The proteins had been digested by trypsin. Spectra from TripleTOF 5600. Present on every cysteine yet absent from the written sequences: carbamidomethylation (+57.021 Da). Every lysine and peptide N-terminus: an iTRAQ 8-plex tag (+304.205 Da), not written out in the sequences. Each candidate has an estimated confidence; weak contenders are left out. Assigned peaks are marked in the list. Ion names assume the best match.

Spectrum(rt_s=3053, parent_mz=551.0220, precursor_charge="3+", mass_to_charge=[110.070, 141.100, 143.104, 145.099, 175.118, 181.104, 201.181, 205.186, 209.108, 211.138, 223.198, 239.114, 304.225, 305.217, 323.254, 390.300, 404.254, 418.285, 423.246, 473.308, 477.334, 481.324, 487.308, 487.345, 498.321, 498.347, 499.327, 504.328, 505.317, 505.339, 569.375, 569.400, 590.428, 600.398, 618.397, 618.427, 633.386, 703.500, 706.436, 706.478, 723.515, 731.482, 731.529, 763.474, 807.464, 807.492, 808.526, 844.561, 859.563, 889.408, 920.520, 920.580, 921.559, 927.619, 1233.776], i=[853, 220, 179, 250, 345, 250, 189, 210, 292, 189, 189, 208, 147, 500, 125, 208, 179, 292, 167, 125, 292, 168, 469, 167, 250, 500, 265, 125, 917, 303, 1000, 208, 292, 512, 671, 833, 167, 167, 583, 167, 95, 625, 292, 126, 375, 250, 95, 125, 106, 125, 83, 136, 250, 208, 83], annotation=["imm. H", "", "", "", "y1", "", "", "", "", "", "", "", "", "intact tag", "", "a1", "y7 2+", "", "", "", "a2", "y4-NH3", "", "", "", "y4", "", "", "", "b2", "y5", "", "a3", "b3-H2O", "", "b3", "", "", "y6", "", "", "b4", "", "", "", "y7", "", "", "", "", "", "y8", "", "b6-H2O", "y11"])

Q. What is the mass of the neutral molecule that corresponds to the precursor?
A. The m/z less the proton mass (1.00728), all multiplied by 3, is 1650.044 Da.

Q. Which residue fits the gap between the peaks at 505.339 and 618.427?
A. They sit 113.088 apart, and that matches leucine or isoleucine (L/I) (residue mass 113.084).

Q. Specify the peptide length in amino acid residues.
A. Residues: 12.

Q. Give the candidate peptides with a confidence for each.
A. LSLLLTHAPLLR (very high)

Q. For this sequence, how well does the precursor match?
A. Calc. m/z 551.0239, error -3.5 ppm.

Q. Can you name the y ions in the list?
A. y1, y4, y5, y6, y7, y8 and y11.

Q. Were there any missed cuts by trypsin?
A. None.